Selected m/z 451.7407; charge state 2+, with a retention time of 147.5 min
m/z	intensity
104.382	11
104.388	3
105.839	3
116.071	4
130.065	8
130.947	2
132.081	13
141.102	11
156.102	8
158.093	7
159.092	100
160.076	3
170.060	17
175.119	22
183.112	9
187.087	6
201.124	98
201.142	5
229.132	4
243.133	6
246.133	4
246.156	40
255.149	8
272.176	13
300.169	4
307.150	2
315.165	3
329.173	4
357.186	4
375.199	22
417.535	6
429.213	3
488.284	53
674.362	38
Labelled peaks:
175.119	y(1)
246.156	y(2)
375.199	y(3)
488.284	y(4)
674.362	y(5)
158.093	y(1)-NH3
229.132	y(2)-NH3
357.186	y(3)-H2O
329.173	y(5)-NH3^2
201.124	a(2)
243.133	internal LE
272.176	internal LW-CO
300.169	internal LW
429.213	internal WLE
159.092	immonium W
Hits:
- DLWLEAR (high)
Modified residues: none
Calculated mass: 901.4658 Da
Precursor error: +1.2 ppm
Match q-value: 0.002
Protein match: Glutathione hydrolase proenzyme (ggt_1, A0ABR4RG73)
Observed mass: 901.467 Da

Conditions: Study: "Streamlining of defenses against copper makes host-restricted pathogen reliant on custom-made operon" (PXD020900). The sample comes from Bordetella bronchiseptica. The sample: material: cells; medium: Stainer-Scholte medium. Digestion was done with trypsin. Instrument of acquisition: Q Exactive.